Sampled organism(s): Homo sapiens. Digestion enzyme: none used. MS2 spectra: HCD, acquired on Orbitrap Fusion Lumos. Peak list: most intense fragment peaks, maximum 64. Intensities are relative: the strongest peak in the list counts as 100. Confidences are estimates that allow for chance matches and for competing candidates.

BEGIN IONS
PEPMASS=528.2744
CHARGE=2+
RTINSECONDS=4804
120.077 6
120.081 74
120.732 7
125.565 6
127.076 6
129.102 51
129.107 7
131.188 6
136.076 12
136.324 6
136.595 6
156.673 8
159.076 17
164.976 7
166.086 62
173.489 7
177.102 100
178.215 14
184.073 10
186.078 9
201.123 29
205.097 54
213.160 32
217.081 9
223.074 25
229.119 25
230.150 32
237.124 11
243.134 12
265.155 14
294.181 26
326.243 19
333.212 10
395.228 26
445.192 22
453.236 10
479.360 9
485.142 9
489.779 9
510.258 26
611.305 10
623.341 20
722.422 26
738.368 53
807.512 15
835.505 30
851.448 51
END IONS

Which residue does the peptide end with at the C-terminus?
Phenylalanine (F)

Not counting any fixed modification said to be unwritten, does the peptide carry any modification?
No modification to report.

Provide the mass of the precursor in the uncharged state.
With 1.00728 as the proton mass, (m/z − 1.00728) × 2 = 1054.534 Da.

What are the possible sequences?
GFLDIDTKF, firm, 99%

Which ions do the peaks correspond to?
a2+ at 177.102, F immonium at 120.081, y1+ at 166.086, b2+ at 205.097, y6+ at 738.368, y7+ at 851.448, int(TK) at 230.150, int(LD-CO) at 201.123, y2+ at 294.181, y4+ at 510.258, y3+ at 395.228, int(LD) at 229.119, int(DIDT) at 445.192, y5+ at 623.341, int(DT) at 217.081

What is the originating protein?
Nonsense-mediated mRNA decay factor SMG8 (SMG8, Q8ND04), residues 487 to 495.

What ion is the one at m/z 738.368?
Peak m/z 738.368 -> y6+: the last 6 residues (DIDTKF), charge 1+.

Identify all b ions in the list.
b2.

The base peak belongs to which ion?
Assignment for m/z 177.102: a2+, i.e. the first 2 residues (GF), charge 1+, minus CO.